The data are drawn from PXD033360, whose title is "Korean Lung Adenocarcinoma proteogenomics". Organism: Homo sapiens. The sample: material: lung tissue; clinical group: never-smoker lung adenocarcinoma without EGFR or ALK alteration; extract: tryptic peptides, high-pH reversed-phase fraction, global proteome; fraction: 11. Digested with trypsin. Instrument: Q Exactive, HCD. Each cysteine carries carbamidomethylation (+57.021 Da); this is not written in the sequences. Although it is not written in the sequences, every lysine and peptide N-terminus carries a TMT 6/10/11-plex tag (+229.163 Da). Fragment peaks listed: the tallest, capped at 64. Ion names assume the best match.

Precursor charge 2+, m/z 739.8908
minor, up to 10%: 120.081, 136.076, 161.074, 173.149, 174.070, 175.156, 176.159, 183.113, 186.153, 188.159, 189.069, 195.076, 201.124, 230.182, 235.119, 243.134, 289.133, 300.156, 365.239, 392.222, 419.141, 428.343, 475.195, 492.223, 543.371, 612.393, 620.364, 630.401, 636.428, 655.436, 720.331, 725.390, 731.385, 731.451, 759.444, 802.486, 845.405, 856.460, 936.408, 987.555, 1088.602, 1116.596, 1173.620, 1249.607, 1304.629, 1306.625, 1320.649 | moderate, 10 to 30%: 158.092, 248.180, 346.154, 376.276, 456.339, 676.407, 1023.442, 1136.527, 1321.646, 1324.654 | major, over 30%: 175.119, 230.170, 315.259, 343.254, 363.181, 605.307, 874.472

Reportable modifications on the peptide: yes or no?
No, nothing to report.

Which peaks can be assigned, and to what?
ion	m/z
y(1) +R	175.119
y(3) +GM	363.181
y(4) +E	492.223
y(5) +I	605.307
y(6) +D	720.331
y(8) +SE	936.408
y(9) +S	1023.442
y(10) +L	1136.527
b(1) +L	343.254
b(2) +L	456.339
b(3) +S	543.371
b(4) +S	630.401
b(5) +E	759.444
b(6) +D	874.472
b(7) +I	987.555
b(8) +E	1116.596
b(9) +G	1173.620
y(1)-NH3	158.092
y(2)-NH3	289.133
y(3)-NH3	346.154
y(4)-NH3	475.195
b(4)-H2O	612.393
b(6)-H2O	856.460
a(1)	315.259
a(2)	428.343
a(5)	731.451
a(8)	1088.602
internal GM-CO	161.074
internal LS-H2O	183.113
internal GM	189.069
internal LS	201.124
internal IE	243.134
internal IEG	300.156
internal SSED	419.141
intact tag	230.170

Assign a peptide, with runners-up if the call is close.
LLSSEDIEGMR
Confidence: confident, 99%

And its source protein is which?
Methionine aminopeptidase 1 (METAP1, P53582), residues 130 to 140.